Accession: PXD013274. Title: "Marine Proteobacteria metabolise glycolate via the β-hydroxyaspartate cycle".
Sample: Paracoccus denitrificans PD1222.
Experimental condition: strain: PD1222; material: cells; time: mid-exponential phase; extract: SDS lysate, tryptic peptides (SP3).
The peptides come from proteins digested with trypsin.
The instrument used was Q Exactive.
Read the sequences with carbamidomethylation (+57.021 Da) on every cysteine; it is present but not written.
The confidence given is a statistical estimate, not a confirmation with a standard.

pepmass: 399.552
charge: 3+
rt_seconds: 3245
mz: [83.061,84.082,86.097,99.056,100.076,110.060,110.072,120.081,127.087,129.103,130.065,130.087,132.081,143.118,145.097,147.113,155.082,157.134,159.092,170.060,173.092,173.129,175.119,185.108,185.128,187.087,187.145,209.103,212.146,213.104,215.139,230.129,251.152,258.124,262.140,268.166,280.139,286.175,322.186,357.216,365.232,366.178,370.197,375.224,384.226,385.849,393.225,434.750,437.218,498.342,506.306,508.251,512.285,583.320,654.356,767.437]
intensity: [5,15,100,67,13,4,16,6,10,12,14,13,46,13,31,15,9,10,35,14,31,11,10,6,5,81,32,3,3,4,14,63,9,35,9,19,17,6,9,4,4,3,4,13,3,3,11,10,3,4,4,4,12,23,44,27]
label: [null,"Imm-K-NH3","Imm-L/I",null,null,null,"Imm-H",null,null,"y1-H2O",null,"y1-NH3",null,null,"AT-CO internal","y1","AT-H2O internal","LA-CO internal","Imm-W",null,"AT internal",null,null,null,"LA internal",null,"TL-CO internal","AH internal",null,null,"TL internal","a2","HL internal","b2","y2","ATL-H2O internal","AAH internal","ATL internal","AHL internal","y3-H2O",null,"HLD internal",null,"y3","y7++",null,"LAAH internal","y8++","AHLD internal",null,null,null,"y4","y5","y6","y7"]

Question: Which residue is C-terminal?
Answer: Lysine (K)

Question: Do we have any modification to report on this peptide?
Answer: No modification to report.

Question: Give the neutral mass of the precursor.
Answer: It is 1195.634 Da, since (m/z − 1.00728) × 3 gives that value.

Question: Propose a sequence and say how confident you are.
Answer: AWATLAAHLDK [firm, 99%]

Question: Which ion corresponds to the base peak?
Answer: The m/z 86.097 peak is Imm-L/I, meaning the immonium ion of leucine or isoleucine.